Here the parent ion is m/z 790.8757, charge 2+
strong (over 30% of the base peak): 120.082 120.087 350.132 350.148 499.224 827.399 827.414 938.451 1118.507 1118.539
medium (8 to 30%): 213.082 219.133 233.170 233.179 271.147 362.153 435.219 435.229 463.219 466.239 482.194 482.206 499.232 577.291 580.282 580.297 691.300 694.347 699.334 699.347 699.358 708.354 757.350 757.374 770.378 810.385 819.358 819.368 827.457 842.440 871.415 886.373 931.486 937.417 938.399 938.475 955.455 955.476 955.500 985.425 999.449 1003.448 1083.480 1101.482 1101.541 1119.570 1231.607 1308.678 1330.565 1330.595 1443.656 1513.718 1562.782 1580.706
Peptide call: SDFIYQGASLHNQT
ID confidence: almost certain
Modified residues: none | Monoisotopic mass: 1579.7267 Da | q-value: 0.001 | Protein's organism: Homo sapiens | Residues the ladder does not order: S1-F3, S9-L10, H11-T14
Peaks accounted for: 120.082 = Imm-F, 350.132 = b3+, 435.219 = a4+, 463.219 = b4+, 482.194 = y4-NH3+, 499.224 = y4+, 699.347 = y6+, 770.378 = y7+, 810.385 = y8-NH3+, 827.399 = y8+, 955.455 = y9+, 1101.482 = y10-NH3+, 1118.507 = y10+, 1231.607 = y11+, 1443.656 = b13-H2O+

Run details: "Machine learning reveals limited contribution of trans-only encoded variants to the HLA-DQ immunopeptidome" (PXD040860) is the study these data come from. Material from Homo sapiens was analysed. Experimental condition: run type: fraction series; strain: IHW09072; material: HLA-homozygous B lymphoblastoid cells; medium: RPMI with 15% fetal bovine serum and sodium pyruvate; extract: HLA-DQ-bound peptides (SPVL3 antibody affinity eluate); fraction: RP-HPLC fraction 20. The peptides went into the measurement without being digested by a protease. Instrument used: TripleTOF 5600.